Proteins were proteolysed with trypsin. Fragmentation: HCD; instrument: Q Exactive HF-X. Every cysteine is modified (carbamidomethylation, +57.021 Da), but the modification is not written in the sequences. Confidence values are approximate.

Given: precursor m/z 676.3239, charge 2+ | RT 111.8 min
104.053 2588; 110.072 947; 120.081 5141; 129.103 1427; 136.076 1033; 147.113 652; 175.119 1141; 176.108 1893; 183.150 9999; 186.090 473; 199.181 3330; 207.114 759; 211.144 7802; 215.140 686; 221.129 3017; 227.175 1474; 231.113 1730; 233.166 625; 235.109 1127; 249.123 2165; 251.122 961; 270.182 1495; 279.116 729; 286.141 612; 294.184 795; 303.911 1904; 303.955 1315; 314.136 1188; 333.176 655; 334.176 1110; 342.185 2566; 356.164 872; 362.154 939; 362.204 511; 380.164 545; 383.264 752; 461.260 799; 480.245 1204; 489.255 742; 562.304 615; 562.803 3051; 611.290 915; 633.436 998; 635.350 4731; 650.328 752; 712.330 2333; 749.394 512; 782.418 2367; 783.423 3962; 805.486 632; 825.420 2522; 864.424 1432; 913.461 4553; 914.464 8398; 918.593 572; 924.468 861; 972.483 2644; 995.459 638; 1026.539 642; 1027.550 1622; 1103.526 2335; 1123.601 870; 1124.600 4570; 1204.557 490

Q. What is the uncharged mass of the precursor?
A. Neutral mass = 2 × (m/z − 1.00728) = 1350.633 Da.

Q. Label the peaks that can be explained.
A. 104.053 imm. M, 120.081 imm. F, 129.103 y1-H2O+, 147.113 y1+, 221.129 a2+, 231.113 b2-H2O+, 249.123 b2+, 333.176 y3+, 362.154 b3-H2O+, 362.204 internal FLT, 380.164 b3+, 480.245 y4+, 611.290 y5+, 712.330 y6+, 825.420 y7+, 972.483 y8+, 1103.526 y9+, 1204.557 y10+

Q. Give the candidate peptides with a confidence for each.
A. FTMFLTMFGEK (confident, 99%)

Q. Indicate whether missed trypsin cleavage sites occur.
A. Missed sites: 0.

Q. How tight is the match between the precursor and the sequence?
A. Since the calculated m/z is 676.3249, the error works out to -1.5 ppm.

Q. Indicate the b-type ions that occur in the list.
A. b2 and b3.

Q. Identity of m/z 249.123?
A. The peak at m/z 249.123 is b2+: the first 2 residues (FT), charge 1+.